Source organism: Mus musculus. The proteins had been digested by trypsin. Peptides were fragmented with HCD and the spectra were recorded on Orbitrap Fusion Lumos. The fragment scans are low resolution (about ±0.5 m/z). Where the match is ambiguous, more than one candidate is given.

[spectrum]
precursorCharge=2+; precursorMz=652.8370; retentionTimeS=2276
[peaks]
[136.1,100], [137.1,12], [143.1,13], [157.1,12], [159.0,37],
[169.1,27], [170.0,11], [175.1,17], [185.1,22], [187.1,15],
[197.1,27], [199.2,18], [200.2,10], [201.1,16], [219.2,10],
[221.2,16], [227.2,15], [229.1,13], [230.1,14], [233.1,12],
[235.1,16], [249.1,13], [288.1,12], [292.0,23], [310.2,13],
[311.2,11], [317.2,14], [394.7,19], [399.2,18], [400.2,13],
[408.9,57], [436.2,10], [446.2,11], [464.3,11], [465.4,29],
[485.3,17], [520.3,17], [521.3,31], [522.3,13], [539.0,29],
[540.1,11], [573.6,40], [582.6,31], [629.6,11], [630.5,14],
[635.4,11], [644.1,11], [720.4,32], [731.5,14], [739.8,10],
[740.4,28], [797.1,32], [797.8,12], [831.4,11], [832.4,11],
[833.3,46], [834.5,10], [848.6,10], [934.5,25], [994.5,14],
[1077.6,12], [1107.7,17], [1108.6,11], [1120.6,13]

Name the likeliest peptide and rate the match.
LAWTICEAELR [high, 99%]

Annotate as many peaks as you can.
833.3: y7
159.0: Imm-W
720.4: y6
934.5: y8
185.1: b2
399.2: y3-H2O
175.1: y1
1120.6: y9
157.1: a2 or y1-H2O
288.1: y2
644.1: prec-H2O++
834.5: y7 isotope

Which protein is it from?
Titin (Ttn, A2ASS6), residues 27717 to 27727.